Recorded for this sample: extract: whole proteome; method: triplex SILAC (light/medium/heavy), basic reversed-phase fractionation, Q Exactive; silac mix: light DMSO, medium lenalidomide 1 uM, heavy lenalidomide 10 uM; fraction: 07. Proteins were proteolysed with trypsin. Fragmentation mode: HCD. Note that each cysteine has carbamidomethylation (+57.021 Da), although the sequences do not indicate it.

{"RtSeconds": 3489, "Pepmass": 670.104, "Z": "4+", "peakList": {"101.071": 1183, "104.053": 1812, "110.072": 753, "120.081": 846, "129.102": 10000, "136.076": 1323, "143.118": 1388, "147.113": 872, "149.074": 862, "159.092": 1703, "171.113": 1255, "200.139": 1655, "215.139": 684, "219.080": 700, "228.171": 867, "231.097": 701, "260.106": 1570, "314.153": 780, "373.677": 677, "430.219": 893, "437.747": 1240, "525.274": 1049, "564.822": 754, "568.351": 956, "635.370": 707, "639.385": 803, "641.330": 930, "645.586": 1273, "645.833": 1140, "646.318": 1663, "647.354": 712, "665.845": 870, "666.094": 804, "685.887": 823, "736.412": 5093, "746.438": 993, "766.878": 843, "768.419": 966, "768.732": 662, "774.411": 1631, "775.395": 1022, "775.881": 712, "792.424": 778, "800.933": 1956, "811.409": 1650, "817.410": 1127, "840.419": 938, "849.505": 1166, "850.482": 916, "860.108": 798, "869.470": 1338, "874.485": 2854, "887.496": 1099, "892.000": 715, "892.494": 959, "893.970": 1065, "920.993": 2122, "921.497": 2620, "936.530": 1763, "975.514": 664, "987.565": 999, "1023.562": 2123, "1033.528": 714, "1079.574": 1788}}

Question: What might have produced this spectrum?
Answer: VKEQKDYWETELLQLKEQNQK
Reliability: 0.99

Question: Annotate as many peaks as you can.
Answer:
| m/z | ion |
|---|---|
| 101.071 | immonium Q |
| 129.102 | y1-H2O |
| 136.076 | immonium Y |
| 147.113 | y1 |
| 159.092 | immonium W |
| 228.171 | b2 |
| 564.822 | y9++ |
| 646.318 | y5 |
| 665.845 | prec-NH3++++ |
| 666.094 | prec-NH3++++ M+1 |
| 685.887 | y11++ |
| 736.412 | y12++ |
| 766.878 | b12-NH3++ |
| 774.411 | y6 |
| 792.424 | y13-NH3++ |
| 800.933 | y13++ |
| 817.410 | y19+++ |
| 860.108 | y20+++ |
| 887.496 | y7 |
| 893.970 | y14++ |
| 975.514 | y15++ |

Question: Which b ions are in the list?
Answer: b2.

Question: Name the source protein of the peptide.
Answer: Calcium-binding and coiled-coil domain-containing protein 2 (CALCOCO2, Q13137), residues 198 to 218.

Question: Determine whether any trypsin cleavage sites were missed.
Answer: Number missed: 3, directly after K2, K5 and K16.

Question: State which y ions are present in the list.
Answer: y1, y5, y6, y7, y9, y11, y12, y13, y14, y15, y19 and y20.